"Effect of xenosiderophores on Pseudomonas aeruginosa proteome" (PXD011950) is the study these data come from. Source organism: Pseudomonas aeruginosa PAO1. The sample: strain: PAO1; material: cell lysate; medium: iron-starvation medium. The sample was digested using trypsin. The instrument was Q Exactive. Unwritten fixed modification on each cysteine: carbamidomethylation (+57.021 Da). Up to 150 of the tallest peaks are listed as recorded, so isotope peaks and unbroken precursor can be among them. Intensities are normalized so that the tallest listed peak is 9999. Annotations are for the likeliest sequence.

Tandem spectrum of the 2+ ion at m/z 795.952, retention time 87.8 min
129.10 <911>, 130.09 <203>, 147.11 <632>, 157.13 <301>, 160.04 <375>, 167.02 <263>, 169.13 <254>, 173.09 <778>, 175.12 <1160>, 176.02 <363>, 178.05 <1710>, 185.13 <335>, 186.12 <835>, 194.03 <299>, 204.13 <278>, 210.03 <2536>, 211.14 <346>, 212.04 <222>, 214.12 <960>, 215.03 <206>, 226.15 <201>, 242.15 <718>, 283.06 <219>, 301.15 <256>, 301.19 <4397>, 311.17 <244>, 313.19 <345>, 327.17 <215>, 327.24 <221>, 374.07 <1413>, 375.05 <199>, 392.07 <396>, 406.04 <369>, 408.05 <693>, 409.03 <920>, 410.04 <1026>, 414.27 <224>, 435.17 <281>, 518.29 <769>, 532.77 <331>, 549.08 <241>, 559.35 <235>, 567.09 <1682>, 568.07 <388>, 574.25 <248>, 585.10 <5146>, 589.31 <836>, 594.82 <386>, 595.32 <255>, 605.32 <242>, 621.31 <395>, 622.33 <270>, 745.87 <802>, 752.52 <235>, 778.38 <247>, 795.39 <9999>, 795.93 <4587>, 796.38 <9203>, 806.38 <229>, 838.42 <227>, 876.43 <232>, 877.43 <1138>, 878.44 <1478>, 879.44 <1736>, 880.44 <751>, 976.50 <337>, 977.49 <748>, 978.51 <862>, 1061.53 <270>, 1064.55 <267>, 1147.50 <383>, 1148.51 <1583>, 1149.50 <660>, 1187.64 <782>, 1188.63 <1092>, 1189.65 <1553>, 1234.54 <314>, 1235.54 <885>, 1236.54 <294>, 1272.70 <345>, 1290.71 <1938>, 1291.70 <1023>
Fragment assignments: 147.11 = y1 +K, 204.13 = y2 +G, 301.19 = y3 +P, 414.27 = y4 +L, 226.15 = b2 +KP, 1064.55 = b10, 532.77 = b10++, 589.31 = b11++ +L, 1290.71 = b12 +L, 129.10 = y1-H2O, 130.09 = y1-NH3, 186.12 = y2-H2O, 877.43 = y8-NH3, 976.50 = y9-NH3, 1189.65 = y11-H2O, 1272.70 = b12-H2O
Possible sequences:
1) KPTGTLVHDDLLPGK 90%
Modifications: none
Molecular formula: C71H119N19O22
Theoretical neutral mass: 1589.8777 Da
Explained intensity: 18%
Backbone bonds with an ion: 6 of 14
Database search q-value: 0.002
Protein: Ferredoxin--NADP reductase (fpr, Q9HYK7)
Position in protein: 94-108
Protein's organism: Pseudomonas aeruginosa